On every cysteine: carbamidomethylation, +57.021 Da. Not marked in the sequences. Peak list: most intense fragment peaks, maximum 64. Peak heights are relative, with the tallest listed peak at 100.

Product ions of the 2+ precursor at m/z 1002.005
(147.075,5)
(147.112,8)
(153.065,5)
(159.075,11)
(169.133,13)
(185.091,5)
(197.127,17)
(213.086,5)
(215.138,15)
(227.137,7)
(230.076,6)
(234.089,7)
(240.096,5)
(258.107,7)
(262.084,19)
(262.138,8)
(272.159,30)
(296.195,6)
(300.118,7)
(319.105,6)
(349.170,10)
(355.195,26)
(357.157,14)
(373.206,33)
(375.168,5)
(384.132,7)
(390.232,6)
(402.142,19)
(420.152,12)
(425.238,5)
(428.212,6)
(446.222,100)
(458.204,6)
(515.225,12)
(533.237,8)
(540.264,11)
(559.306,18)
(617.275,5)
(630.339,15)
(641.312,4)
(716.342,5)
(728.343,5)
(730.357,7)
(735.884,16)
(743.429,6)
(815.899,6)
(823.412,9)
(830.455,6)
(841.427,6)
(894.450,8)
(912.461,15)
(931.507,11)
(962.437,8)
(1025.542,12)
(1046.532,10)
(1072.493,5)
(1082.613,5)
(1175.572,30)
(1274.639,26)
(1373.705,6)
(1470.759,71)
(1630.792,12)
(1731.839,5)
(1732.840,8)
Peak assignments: 147.112 is y1 +K | 262.138 is y2 +D | 349.170 is y3 +S | 446.222 is y4 +P | 559.306 is y5 +L | 630.339 is y6 +A | 743.429 is y7 +L | 830.455 is y8 +S | 931.507 is y9 +T | 1046.532 is y10 +D | 1175.572 is y11 +E | 1274.639 is y12 +V | 1373.705 is y13 +V | 1470.759 is y14 +P | 735.884 is y14++ | 1630.792 is y15 +C | 815.899 is y15++ | 1731.839 is y16 +T | 159.075 is b2 +SA | 272.159 is b3 +I | 373.206 is b4 +T | 533.237 is b5 +C | 1072.493 is b10 | 428.212 is y4-H2O | 355.195 is b4-H2O | 515.225 is b5-H2O | 169.133 is PV-CO internal | 185.091 is PS internal | 197.127 is PV internal | 215.138 is IT internal | 234.089 is TC-CO internal | 262.084 is TC internal | 296.195 is PVV internal | 300.118 is PSD internal | 357.157 is CPV internal | 375.168 is ITC internal | 425.238 is PVVE internal | 458.204 is TCPV internal | 540.264 is PVVED internal | 641.312 is PVVEDT internal | 1732.840 is y16 iso1
ID: SAITCPVVEDTSLALPSDK
Probability correct: 99%
Runners-up: none in contention
Mods: only the fixed ones
Share of listed intensity explained: 79%
Bonds covered: 17 of 18
From protein: Plakophilin 1 (PKP1, A0A671YI06)
Taxon: Sparus aurata
Observed mass: 2001.995 Da

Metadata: organism=Sparus aurata. Sample conditions: material: skin mucus; treatment: hypoxia. Digest: trypsin. What were the spectra measured on? Q Exactive.